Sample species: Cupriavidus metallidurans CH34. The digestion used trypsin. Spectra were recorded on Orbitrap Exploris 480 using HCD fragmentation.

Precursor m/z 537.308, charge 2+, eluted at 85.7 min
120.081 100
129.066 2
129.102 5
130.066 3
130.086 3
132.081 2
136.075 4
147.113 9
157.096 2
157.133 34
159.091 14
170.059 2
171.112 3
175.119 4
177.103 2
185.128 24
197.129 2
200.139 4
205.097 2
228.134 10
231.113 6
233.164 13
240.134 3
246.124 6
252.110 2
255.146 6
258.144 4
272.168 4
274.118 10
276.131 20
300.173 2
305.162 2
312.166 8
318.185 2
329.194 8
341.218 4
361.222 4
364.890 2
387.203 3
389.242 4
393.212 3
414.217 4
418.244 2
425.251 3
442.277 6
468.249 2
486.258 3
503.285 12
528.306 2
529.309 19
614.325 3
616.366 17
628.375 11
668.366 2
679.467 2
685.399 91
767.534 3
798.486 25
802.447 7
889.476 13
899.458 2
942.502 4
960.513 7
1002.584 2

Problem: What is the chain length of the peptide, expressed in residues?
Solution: Peptide length = 11 residues.

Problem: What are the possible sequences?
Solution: AGFIGVSLGPR
P(correct): 99%
Close rivals: -

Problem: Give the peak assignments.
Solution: 120.081 (immonium F) | 129.066 (b2) | 129.102 (int GV-CO) | 157.096 (int GV) | 171.112 (int IG) | 175.119 (y1) | 177.103 (int GF-CO) | 205.097 (int GF) | 240.134 (int SLG-H2O) | 255.146 (y2-NH3) | 258.144 (int SLG) | 272.168 (y2) | 276.131 (b3) | 312.166 (y3-NH3) | 329.194 (y3) | 425.251 (y4-NH3) | 442.277 (y4) | 528.306 (prec-H2O(2+)) | 529.309 (y5) | 614.325 (b7-H2O) | 628.375 (y6) | 668.366 (y7-NH3) | 685.399 (y7) | 798.486 (y8) | 802.447 (b9) | 1002.584 (y10)